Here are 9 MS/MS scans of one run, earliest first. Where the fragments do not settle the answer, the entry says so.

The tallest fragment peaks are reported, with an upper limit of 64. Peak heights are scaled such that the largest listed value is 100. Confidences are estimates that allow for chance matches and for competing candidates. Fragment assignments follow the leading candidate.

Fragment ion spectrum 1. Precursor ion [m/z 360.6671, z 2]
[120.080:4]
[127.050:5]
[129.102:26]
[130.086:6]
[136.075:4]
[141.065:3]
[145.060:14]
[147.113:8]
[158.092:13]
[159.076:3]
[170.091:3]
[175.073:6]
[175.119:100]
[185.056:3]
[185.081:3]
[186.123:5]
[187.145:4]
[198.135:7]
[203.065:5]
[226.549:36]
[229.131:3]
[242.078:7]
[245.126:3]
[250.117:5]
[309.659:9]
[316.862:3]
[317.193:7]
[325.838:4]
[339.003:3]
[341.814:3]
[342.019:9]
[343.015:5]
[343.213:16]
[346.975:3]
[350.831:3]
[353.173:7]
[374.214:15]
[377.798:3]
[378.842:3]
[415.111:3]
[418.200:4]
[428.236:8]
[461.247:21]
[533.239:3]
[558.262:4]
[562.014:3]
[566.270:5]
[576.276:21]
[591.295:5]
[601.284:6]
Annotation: 175.119 y1, 317.193 y3, 374.214 y4, 461.247 y5, 576.276 y6, 145.060 b2, 158.092 y1-NH3, 229.131 y2-NH3, 558.262 y6-H2O, 127.050 b2-H2O, 242.078 b3-H2O, 175.073 int(SD-CO), 185.056 int(SD-H2O), 203.065 int(SD)
ID: GSDSGAAR
Match probability: 0.90

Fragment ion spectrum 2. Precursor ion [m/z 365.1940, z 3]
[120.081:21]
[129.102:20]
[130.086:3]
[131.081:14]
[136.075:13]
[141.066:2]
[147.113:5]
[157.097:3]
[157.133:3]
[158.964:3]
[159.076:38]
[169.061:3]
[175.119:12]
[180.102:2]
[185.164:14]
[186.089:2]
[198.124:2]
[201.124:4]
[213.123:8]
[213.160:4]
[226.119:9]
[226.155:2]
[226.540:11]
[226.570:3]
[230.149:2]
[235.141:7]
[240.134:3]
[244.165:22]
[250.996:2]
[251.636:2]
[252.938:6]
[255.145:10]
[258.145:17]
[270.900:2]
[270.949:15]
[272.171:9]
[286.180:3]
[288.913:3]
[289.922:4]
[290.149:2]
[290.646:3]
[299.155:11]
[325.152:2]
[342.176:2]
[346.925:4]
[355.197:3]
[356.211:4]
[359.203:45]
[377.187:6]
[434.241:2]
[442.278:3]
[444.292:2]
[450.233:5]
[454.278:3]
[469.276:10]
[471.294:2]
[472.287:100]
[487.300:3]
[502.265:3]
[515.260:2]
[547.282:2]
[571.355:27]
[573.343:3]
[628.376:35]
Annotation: no ion series assigned
ID: none found

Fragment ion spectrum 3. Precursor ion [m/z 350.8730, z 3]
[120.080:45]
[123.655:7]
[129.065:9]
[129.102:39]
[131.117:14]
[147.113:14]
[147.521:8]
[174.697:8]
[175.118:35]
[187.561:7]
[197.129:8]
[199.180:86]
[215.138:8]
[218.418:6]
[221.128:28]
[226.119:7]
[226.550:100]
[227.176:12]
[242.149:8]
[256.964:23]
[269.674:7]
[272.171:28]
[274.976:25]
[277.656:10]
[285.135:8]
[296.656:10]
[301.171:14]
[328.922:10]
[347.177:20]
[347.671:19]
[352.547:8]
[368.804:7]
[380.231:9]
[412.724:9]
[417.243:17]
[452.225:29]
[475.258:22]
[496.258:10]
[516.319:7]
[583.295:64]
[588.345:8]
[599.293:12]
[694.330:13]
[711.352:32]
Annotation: 175.118 y1, 272.171 y2, 496.258 y4, 583.295 y5, 711.352 y6, 412.724 y7 2+, 227.176 b2, 694.330 y6-NH3, 347.177 y6-H2O 2+, 347.671 y6-NH3 2+, 199.180 a2
ID: LIIQSSHPR
Match probability: 0.95

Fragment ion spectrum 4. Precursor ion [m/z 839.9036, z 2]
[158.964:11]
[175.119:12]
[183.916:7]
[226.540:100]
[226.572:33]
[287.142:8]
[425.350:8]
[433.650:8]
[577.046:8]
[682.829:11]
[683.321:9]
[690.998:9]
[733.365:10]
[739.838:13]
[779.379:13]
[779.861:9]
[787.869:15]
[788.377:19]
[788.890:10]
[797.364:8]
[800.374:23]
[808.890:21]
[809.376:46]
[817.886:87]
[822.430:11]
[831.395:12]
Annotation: no ion series assigned
ID: unassigned

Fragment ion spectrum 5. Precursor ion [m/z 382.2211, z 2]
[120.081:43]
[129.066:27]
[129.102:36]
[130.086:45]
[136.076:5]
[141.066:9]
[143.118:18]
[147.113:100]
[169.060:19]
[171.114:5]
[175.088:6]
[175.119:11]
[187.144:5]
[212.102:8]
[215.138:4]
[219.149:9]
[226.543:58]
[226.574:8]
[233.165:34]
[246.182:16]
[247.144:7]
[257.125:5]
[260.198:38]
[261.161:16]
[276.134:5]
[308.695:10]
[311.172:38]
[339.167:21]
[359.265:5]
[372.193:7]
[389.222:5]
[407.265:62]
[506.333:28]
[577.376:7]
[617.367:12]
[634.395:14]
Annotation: 147.113 y1, 260.198 y2, 407.265 y3, 506.333 y4, 577.376 y5, 634.395 y6, 129.102 y1-H2O, 130.086 y1-NH3, 617.367 y6-NH3, 169.060 b2-H2O, 339.167 b4-H2O, 129.066 int(GA), 143.118 int(AV-CO), 171.114 int(AV), 219.149 int(VF-CO), 233.165 int(FI-CO), 247.144 int(VF), 261.161 int(FI), 120.081 Imm-F
ID: EGAVFIK
Match probability: 0.98

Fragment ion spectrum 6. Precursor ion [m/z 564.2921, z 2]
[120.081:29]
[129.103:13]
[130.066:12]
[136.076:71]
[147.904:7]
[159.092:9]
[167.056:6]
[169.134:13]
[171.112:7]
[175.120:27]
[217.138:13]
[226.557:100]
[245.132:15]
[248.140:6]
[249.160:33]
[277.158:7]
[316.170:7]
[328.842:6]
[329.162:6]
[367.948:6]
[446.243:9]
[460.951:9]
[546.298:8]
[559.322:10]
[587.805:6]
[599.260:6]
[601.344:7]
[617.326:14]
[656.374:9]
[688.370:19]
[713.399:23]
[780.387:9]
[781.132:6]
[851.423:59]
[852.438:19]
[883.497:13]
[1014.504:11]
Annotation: 175.120 y1, 446.243 y4, 559.322 y5, 688.370 y6, 851.423 y7, 1014.504 y8, 277.158 b2, 249.160 a2, 136.076 Imm-Y
ID: LYYELAAER
Match probability: 0.90

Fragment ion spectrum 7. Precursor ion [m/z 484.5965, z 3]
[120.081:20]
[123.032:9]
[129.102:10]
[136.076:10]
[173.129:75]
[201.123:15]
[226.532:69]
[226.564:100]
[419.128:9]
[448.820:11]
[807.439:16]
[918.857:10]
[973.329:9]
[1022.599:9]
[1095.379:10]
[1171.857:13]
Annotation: 807.439 y6, 201.123 b2, 129.102 y1-H2O, 173.129 a2, 120.081 Imm-F
ID: SLETTLFDRLEK
Match probability: 0.60
Other possibilities: another sequence or form [0.40]

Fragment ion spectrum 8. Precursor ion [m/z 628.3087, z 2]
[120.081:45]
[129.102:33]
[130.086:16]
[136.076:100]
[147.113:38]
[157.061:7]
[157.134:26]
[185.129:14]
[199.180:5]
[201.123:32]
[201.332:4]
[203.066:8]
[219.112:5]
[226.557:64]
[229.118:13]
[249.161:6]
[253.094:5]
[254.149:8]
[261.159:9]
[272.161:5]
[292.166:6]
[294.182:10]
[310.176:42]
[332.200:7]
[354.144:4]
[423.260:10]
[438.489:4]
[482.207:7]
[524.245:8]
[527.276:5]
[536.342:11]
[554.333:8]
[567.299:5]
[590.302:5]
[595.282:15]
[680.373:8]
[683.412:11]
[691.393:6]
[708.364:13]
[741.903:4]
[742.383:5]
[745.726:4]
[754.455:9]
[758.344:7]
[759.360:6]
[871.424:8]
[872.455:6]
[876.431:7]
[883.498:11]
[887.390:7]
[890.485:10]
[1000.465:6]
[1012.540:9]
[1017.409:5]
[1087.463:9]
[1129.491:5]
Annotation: no ion series assigned
ID: no peptide assigned
Several fragments fit a peptide of similar m/z: IATDHGLYEEAFLIYK, 3+, precursor 628.32. Ions: 147.113 y1, 185.129 b2, 310.176 y2, 423.260 y3, 536.342 y4, 595.282 b6, 683.412 y5, 708.364 b7, 883.498 y7, 1012.540 y8

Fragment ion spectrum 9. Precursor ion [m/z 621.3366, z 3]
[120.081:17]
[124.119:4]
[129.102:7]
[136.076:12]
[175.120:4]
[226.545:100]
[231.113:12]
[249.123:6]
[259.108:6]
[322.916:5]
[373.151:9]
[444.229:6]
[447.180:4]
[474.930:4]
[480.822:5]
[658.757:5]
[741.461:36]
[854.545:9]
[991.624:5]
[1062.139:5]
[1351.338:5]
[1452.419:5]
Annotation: 175.120 y1, 741.461 y7, 854.545 y8, 991.624 y9, 259.108 b2-H2O, 373.151 b3-H2O, 249.123 a2, 120.081 Imm-F, 136.076 Imm-Y
ID: EFNVAFYHLPLVSGIR
Match probability: 0.90

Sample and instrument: The sample originates from Fomitopsis pinicola. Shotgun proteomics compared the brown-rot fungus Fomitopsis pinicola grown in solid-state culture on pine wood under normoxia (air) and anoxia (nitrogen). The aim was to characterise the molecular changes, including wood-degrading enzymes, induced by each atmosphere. The proteins had been digested by trypsin. MS used: Orbitrap Exploris 480.